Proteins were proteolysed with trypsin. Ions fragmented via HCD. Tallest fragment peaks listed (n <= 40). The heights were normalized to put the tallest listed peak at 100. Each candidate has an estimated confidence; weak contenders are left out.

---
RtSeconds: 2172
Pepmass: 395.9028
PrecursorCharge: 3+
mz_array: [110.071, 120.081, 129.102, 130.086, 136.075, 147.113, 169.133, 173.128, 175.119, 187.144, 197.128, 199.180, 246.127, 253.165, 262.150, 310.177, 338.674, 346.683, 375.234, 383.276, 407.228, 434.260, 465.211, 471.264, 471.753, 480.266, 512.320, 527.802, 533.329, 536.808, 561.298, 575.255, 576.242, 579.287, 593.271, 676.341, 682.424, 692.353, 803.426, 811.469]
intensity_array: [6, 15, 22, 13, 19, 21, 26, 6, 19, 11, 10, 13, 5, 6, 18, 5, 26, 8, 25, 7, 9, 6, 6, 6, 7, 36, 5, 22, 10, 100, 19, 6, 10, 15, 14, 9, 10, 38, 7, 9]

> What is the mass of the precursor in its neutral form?
Take the m/z, subtract 1.00728, multiply what remains by 3, and you get 1184.687 Da.

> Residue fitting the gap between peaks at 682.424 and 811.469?
It works out to 129.045, which fits glutamate (E) (residue mass 129.043).

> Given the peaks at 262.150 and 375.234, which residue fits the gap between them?
The peaks are 113.084 apart, matching leucine or isoleucine (L/I) with residue mass 113.084.

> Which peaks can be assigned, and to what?
  175.12 y1
  199.18 a2
  262.15 y2
  375.23 y3
  383.28 b3
  471.26 y8-H2O^2
  471.75 y8-NH3^2
  480.27 y8^2
  512.32 internal LRLE
  527.80 y9-H2O^2
  536.81 y9^2
  561.30 y5
  682.42 b6
  803.43 y7
  811.47 b7

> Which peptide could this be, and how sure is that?
LLRLEGELSR
Probability correct: 99%

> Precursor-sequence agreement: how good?
Theoretical m/z 395.9032; mass error -1.0 ppm.

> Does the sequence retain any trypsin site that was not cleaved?
1 altogether: after R3.

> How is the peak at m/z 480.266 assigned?
m/z 480.266 is labelled y8^2, which refers to the last 8 residues (RLEGELSR), charge 2+.

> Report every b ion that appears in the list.
b3, b6 and b7.